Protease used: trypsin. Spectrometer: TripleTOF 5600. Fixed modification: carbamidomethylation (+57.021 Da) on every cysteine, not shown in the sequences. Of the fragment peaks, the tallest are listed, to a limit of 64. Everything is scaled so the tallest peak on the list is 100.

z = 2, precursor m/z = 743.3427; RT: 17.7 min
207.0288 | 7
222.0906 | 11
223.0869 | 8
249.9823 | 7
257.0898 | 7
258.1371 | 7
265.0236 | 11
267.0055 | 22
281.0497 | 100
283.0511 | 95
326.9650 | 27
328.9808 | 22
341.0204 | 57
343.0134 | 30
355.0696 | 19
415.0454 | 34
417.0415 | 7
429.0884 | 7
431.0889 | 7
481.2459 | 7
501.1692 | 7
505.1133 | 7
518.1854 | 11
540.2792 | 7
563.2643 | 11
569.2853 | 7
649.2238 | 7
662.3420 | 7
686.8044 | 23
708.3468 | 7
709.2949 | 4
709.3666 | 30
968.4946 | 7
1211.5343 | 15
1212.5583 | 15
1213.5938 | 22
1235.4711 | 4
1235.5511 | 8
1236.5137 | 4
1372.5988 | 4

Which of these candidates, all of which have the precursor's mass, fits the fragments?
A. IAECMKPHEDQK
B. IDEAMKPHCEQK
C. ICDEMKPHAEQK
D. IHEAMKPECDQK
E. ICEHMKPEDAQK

Candidate C. Per candidate, the matched b and y ions number 3 for A, 3 for B, 8 for C, 4 for D and 4 for E.

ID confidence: very high, 99%
Assigned peaks:
709.3666  y6
686.8044  y11++
1211.5343  b10
1212.5583  y10
518.1854  b4
540.2792  y9-H2O++
649.2238  b5
968.4946  y8
1372.5988  y11